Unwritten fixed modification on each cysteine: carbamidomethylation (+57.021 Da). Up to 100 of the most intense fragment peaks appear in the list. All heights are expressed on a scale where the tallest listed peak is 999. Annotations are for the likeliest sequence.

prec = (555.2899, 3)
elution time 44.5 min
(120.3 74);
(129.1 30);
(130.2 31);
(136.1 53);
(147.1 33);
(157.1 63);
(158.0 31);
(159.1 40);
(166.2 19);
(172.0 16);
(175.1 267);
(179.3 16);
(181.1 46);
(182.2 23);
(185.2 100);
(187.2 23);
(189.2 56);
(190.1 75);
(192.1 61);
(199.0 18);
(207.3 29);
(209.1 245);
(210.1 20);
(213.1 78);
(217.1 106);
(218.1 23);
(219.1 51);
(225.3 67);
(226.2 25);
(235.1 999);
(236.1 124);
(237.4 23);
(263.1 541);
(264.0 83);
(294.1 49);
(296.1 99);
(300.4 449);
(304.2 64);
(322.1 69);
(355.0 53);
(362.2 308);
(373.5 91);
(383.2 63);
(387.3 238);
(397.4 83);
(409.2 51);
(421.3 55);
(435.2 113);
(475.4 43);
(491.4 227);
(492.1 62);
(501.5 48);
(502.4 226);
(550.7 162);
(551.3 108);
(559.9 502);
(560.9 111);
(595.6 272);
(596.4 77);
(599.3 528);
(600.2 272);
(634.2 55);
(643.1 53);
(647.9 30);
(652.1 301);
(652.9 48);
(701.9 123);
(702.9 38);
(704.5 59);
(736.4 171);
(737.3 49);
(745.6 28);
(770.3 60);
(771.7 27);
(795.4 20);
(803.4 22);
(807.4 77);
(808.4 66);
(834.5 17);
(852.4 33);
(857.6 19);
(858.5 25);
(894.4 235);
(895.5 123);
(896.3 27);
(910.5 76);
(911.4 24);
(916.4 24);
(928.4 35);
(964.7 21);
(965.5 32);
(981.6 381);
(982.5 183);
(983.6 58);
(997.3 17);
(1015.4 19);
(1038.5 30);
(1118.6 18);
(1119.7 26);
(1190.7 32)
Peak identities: 175.1 (y1 +R), 387.3 (y3 +VL), 502.4 (y4 +D), 599.3 (y5 +P), 300.4 (y5++), 736.4 (y6 +H), 807.4 (y7 +A), 894.4 (y8 +S), 981.6 (y9 +S), 491.4 (y9++), 1118.6 (y10 +H), 559.9 (y10++), 373.5 (y10+++), 595.6 (y11++ +A), 397.4 (y11+++), 652.1 (y12++ +L), 435.2 (y12+++), 701.9 (y13++ +V), 263.1 (b2 +DF), 362.2 (b3 +V), 475.4 (b4 +L), 770.3 (b7 +AHS), 928.4 (b9 +SA), 157.1 (y1-H2O), 235.1 (a2), 600.2 (y5 isotope), 737.3 (y6 isotope), 895.5 (y8 isotope), 982.5 (y9 isotope)
Sequence: DFVLAHSSAHPDVLR, 0.99
Calculated mass: 1662.8478 Da
Error: +0.0 ppm
Neutral mass: 1662.848 Da
Residues the ladder does not order: D1-F2, V13-L14

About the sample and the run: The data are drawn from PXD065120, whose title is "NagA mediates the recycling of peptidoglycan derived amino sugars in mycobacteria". The sample was taken from Mycolicibacterium smegmatis. Experimental condition: material: whole cells; medium: Middlebrook 7H9; time: mid-exponential phase (OD600 0.8); genotype: nagA deletion mutant. Protease used: trypsin. Recorded on Orbitrap Fusion. Fragment m/z values are accurate only to about 0.5.